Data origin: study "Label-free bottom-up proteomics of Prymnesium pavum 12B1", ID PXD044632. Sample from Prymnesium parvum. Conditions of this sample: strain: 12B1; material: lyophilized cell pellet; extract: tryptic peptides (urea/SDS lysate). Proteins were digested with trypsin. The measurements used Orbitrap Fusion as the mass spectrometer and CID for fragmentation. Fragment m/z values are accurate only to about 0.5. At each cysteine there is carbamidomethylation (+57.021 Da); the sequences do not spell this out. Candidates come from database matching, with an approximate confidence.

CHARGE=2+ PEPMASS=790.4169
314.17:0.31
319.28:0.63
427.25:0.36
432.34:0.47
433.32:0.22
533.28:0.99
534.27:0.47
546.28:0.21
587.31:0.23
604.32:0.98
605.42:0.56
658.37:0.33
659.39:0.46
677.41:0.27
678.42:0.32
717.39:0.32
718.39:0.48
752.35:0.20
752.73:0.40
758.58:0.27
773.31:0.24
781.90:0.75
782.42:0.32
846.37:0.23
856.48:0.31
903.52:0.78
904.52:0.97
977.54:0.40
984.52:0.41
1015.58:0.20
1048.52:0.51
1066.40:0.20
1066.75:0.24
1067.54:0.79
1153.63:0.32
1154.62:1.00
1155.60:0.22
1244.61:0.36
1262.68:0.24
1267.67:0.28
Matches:
#1 LAELSYGEIATLSGR, 99%
PTMs: none | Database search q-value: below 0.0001 | Protein match: phosphoglycerate mutase (2,3-diphosphoglycerate-independent) (AB1Y20_001712, A0AB34KCV0) | Neutral mass: 1578.819 Da | Order not shown by the fragments: L1-E3, G7-E8, S13-R15
Fragment matches: 314.17: b3+, 319.28: y3+, 427.25: b4+, 432.34: y4+, 533.28: y5+, 534.27: y5+ iso1, 587.31: y6-NH3+, 604.32: y6+, 659.39: b6-H2O+, 677.41: b6+, 717.39: y7+, 846.37: y8+ or b8-NH3+, 903.52: y9+, 1066.75: y10+, 1153.63: y11+